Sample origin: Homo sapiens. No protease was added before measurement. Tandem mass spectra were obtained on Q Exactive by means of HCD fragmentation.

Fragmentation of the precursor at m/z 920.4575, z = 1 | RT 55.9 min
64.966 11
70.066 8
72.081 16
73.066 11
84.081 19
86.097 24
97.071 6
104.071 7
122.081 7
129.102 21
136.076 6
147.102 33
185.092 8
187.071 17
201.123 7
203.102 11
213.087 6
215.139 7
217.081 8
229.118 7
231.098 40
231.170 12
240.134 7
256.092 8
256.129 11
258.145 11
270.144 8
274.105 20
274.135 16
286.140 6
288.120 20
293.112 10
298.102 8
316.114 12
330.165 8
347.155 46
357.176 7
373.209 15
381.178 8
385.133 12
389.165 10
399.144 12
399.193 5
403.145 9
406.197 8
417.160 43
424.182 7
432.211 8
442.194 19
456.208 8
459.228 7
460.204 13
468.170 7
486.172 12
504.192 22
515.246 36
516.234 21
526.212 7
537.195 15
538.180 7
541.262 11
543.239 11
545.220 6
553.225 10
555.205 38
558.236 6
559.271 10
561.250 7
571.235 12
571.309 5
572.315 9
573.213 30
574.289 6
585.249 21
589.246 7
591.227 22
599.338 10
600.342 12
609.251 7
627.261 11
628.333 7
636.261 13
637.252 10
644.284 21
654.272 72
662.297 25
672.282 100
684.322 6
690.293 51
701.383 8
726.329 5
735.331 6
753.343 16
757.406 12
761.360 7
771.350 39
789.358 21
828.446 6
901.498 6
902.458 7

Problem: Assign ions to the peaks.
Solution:
y2 231.170
b2 231.098
b3 288.120
b4 417.160
b5 504.192
b6 591.227
b7 690.293
b8 789.358
b4-H2O 399.144
b6-H2O 573.213
b7-H2O 672.282
b8-H2O 771.350
a2 203.102
a4 389.165
a7 662.297
GES-H2O internal 256.092
GES internal 274.105
EGE-H2O internal 298.102
EGE internal 316.114
SSVV internal 373.209
EGES internal 403.145
Imm-V 72.081
Imm-L/I 86.097

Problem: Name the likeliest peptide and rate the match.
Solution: TEGESSVVL
Confidence: 99%
Close rivals: none found

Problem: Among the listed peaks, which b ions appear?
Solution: b2, b3, b4, b5, b6, b7 and b8.

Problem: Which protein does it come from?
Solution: Integrator complex assembly factor BRAT1 (BRAT1, Q6PJG6), residues 40 to 48.

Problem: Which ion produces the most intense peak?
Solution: Peak m/z 672.282 -> b7-H2O: the first 7 residues (TEGESSV), charge 1+ after loss of water.

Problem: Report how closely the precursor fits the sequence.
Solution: That is an error of +0.4 ppm, since the calculated m/z is 920.4571.